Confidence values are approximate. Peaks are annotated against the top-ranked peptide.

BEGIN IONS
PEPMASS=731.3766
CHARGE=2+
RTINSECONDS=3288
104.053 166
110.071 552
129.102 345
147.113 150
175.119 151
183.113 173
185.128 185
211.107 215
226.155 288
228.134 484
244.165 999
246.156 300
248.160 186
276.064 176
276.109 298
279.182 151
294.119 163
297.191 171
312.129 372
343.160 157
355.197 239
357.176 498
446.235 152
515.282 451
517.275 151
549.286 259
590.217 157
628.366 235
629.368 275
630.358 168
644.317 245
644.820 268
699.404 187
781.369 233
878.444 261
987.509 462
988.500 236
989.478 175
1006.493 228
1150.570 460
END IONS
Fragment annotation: {"y1+": 147.113, "y2+": 248.160, "y5+": 549.286, "y8+": 878.444, "y9+": 1006.493, "b2+": 228.134, "b3+": 357.176, "y1-H2O+": 129.102, "y9-H2O+": 988.500, "y9-NH3+": 989.478, "b2-NH3+": 211.107, "int. NEV": 343.160}
Best match: LNEVQTDISVDTK
How sure: 99%
PTMs: none
Molecular formula: C61H104N16O25
Calculated monoisotopic mass: 1460.7359 Da
Error: +1.9 ppm
Share of listed intensity explained: 29%
Protein's organism: Sparus aurata
Observed mass: 1460.739 Da
Stretches of unproven order: L1-N2, T6-I8, S9-D11
Probable second peptide in the scan: SSHYDELLAAEAR, charge 2, m/z 731.35; its peaks: y1+ 175.119, y2+ 246.156, b3+ 312.129, y4+ 446.235, y5+ 517.275, b5+ 590.217, y6+ 630.358, y9+ 987.509, y10+ 1150.570

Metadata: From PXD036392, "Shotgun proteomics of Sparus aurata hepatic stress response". Sample source (organism): Sparus aurata. Experimental condition: material: liver; trial: overcrowding; time: 54 days. Protease used: trypsin. The peptides were measured on Q Exactive.